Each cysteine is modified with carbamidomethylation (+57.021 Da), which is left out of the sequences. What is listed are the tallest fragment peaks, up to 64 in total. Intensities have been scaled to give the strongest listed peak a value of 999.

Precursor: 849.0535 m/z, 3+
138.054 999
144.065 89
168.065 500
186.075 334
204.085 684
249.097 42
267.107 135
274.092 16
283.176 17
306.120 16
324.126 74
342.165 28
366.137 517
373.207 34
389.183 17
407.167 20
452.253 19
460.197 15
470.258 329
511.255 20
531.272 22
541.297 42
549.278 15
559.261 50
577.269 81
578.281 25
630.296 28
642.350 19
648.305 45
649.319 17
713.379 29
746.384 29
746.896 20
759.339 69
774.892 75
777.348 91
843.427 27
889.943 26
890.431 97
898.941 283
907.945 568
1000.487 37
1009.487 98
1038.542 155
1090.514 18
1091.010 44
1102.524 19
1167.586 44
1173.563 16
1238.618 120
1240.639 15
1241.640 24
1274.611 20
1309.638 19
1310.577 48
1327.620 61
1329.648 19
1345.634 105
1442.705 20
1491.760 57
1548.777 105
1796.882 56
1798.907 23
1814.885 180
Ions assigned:
y3: 373.207
y4: 470.258
y5: 541.297
y6: 642.350
y7: 713.379
y10: 1038.542
y11: 1167.586
y12: 1238.618
y15: 1491.760
y15 2+: 746.384
y16: 1548.777
y16 2+: 774.892
y17 2+: 843.427
b2: 267.107
b3: 324.126
b6: 577.269
b7: 648.305
b8: 777.348
b8 2+: 389.183
b11: 1102.524
b12: 1173.563
b13: 1274.611
b14: 1345.634
b15: 1442.705
y4-H2O: 452.253
y10-NH3 2+: 511.255
b2-H2O: 249.097
b3-H2O: 306.120
b5-H2O: 460.197
b6-H2O: 559.261
b7-H2O: 630.296
b8-H2O: 759.339
b12-H2O 2+: 578.281
b14-H2O: 1327.620
a6: 549.278
HexNAc fragment oxonium: 138.054
HexNAc fragment oxonium: 144.065
HexNAc-2H2O oxonium: 168.065
HexNAc-H2O oxonium: 186.075
HexNAc oxonium: 204.085
HexHexNAc oxonium: 366.137
Y0 2+: 907.945
Y1 2+: 1009.487
Y0: 1814.885
Candidate: EHGPGVAEPEVAT[Glycan:O-HexNAc2Hex2]APPEK
Posterior probability: 90%
PTMs: O-linked sugar of composition HexNAc2Hex2 on T13; Mass error: -4.1 ppm; Matched intensity: 88%; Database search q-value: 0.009; Species: Homo sapiens; Measured neutral mass: 2544.139 Da; Residues the ladder does not order: P4-V6, P9-V11, P16-K18

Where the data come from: The specimen is from Homo sapiens. The protease here was trypsin. Instrument and fragmentation method: Q Exactive, HCD.